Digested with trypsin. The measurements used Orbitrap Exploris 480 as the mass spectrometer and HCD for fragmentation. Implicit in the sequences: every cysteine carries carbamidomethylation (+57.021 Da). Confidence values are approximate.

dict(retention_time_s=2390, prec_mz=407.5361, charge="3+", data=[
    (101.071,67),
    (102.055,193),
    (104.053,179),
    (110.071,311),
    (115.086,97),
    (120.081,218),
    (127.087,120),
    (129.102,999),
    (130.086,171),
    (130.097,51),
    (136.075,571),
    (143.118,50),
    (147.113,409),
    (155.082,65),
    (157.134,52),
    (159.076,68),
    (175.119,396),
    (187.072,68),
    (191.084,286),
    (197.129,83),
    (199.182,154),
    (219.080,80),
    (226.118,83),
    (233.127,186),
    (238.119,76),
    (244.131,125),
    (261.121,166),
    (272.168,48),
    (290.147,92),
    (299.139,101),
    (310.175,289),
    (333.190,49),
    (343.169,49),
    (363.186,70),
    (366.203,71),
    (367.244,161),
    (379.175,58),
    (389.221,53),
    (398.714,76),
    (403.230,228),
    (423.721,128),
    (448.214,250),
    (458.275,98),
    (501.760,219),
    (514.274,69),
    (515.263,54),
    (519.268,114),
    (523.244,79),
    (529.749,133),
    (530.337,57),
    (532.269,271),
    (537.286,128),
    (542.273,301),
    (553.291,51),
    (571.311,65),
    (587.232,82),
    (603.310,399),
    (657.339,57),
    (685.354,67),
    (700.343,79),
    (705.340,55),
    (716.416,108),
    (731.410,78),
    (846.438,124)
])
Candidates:
1) M(+15.99)AGVDKAEIDR (99%)
Molecular formula: C49H85N15O19S; Calculated monoisotopic mass: 1219.5867 Da; Error: -0.2 ppm; Bonds covered: 9 of 10; Order not shown by the fragments: G3-V4
Marked peaks:
175.12 y1 +R
290.15 y2 +D
403.23 y3 +I
532.27 y4 +E
603.31 y5 +A
731.41 y6 +K
366.20 y6^2+
846.44 y7 +D
423.72 y7^2+
501.76 y9^2+ +GV
537.29 y10^2+ +A
219.08 b2 +M(+15.99)A
155.08 b2-CH4SO
191.08 a2
102.06 immonium E
104.05 immonium M